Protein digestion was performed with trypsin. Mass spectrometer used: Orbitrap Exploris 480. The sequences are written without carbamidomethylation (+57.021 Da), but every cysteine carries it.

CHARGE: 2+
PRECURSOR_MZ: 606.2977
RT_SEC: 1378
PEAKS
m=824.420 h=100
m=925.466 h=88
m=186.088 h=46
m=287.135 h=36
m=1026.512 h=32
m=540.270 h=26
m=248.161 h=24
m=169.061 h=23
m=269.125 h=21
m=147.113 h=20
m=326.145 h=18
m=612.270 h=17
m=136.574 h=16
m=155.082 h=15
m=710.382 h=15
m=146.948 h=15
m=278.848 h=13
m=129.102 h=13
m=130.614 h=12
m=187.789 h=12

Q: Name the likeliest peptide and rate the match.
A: ANTTGGGIYETK 99%

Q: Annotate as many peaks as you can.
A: 824.42: y8, 925.47: y9, 186.09: b2, 287.14: b3, 1026.51: y10, 540.27: y4, 248.16: y2, 169.06: b2-NH3, 269.13: b3-H2O, 147.11: y1, 710.38: y6, 129.10: y1-H2O

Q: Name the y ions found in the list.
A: y1, y2, y4, y6, y8, y9 and y10.

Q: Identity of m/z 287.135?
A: That's b3 at m/z 287.135, in other words the first 3 residues (ANT), charge 1+.